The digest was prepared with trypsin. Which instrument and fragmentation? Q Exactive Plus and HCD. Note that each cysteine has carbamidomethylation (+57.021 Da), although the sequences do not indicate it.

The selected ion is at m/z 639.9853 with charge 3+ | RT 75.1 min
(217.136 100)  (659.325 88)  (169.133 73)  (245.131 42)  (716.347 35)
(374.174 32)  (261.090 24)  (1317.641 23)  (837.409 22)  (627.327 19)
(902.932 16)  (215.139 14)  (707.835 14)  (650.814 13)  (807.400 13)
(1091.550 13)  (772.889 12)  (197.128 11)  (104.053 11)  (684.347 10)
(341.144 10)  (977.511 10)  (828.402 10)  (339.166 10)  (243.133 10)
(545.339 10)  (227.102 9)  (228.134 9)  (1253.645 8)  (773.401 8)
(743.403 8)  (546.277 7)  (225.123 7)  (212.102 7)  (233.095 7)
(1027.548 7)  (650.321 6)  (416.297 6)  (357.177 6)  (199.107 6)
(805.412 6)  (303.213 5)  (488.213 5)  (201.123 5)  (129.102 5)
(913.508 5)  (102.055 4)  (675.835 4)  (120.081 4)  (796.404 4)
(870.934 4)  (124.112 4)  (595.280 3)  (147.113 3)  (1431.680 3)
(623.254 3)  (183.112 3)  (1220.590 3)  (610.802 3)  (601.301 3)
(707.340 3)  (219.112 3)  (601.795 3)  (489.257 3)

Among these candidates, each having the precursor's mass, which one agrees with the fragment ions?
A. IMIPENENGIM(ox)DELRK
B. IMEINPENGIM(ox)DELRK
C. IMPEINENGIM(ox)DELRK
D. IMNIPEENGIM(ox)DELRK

Answer: B

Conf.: secure
Fragment annotation:
Imm-E	102.055
Imm-M	104.053
y1-H2O	129.102
y1	147.113
internal-PE-CO	199.107
internal-NP	212.102
internal-EI-CO	215.139
a2	217.136
internal-EI-H2O	225.123
internal-PE	227.102
internal-IN	228.134
internal-ME-CO	233.095
internal-EI	243.133
b2	245.131
internal-ME	261.090
y2	303.213
internal-EIN-H2O	339.166
internal-NPE	341.144
internal-EIN	357.177
b3	374.174
y3	416.297
internal-MEIN	488.213
y8²⁺	489.257
y4	545.339
y9²⁺	546.277
b5	601.301
y10-H2O²⁺	601.795
y10²⁺	610.802
y11-CH4SO²⁺	627.327
y11-H2O²⁺	650.321
y11-NH3²⁺	650.814
y11²⁺	659.325
y12-CH4SO²⁺	684.347
y12-H2O²⁺	707.340
y12-NH3²⁺	707.835
y12²⁺	716.347
y6-CH4SO	743.403
y13²⁺	772.889
y14-CH4SO²⁺	805.412
y6	807.400
y14-H2O²⁺	828.402
y14²⁺	837.409
y15-CH4SO²⁺	870.934
y15²⁺	902.932
y8-CH4SO	913.508
y8	977.511
y9-CH4SO	1027.548
y9	1091.550
y10	1220.590
y11-CH4SO	1253.645
y11	1317.641
y12	1431.680